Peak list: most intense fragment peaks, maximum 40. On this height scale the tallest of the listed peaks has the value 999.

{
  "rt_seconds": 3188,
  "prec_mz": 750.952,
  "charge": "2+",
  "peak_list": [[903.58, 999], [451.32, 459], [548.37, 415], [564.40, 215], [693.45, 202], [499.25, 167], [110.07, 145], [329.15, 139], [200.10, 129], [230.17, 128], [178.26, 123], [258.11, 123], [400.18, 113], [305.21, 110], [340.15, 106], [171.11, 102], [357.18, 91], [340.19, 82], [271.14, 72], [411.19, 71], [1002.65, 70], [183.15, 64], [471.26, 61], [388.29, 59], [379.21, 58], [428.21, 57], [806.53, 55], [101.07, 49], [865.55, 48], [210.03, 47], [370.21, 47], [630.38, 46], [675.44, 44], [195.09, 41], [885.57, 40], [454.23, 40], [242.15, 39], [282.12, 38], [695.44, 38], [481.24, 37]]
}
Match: LQHGSILGFPK[+304.2071] (almost certain)
Modified residues: a TMTpro tag on K11 | Molecular formula: C64[13C]7H114N16[15N]2O17 | Theoretical neutral mass: 1499.8785 Da | Share of listed intensity explained: 29% | Bond coverage: 6 of 10
Fragment ions: 451.32 -> y(1)+ | 548.37 -> y(2)+ | 110.07 -> immonium H | 305.21 -> whole tag | 379.21 -> b(3)+ | 101.07 -> immonium Q | 865.55 -> y(5)+ | 630.38 -> y(9)++ | 242.15 -> b(2)+ | 282.12 -> internal-HGS | 695.44 -> y(3)+

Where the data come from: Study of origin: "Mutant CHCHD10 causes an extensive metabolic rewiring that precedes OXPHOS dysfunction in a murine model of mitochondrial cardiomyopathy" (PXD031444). Material from Mus musculus was analysed. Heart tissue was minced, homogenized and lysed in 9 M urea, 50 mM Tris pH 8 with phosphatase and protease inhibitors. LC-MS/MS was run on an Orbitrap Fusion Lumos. Experimental condition: material: heart. Digested with trypsin. Data were collected with HCD fragmentation on Orbitrap Fusion Lumos.